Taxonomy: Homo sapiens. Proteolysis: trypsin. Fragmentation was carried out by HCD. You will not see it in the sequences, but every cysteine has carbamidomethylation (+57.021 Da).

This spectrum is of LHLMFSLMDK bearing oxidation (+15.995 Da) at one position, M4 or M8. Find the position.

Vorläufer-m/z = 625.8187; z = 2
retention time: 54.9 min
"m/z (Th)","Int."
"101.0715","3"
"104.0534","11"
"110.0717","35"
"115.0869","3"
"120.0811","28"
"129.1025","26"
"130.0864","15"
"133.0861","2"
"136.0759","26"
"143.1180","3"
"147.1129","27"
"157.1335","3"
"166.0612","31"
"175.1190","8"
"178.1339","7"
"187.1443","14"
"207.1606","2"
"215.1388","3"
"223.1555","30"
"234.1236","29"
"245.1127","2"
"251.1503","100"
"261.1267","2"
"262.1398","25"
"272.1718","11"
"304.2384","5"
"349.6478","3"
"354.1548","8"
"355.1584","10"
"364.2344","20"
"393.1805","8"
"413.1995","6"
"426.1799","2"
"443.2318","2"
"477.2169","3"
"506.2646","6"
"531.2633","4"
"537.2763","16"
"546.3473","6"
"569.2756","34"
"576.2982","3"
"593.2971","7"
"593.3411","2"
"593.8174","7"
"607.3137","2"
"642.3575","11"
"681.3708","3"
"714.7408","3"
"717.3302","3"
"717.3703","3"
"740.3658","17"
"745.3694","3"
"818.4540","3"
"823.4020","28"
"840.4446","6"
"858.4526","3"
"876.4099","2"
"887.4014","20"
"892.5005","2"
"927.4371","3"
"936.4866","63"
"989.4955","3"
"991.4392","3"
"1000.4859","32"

It is on M4, making the peptide LHLM(+15.99)FSLMDK. The observation of y_3 at 393.1805, y_5 at 593.2971 and y_6 at 740.3658 is consistent with M4 and inconsistent with M8.

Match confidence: 99%
Peak identities: {"104.0534": "immonium M", "110.0717": "immonium H", "120.0811": "immonium F", "129.1025": "y_1-H2O", "130.0864": "y_1-NH3", "147.1129": "y_1", "223.1555": "a_2", "245.1127": "y_2-NH3", "251.1503": "b_2", "261.1267": "internal LM(+15.99)", "262.1398": "y_2", "364.2344": "b_3", "393.1805": "y_3", "506.2646": "y_4", "537.2763": "y_9-CH4SO++", "569.2756": "y_9++", "593.2971": "y_5", "593.8174": "precursor-CH4SO++", "681.3708": "b_6-CH4SO", "740.3658": "y_6", "745.3694": "b_6", "823.4020": "y_7-CH4SO", "840.4446": "b_7-H2O", "858.4526": "b_7", "887.4014": "y_7", "936.4866": "y_8-CH4SO", "989.4955": "b_8", "1000.4859": "y_8"}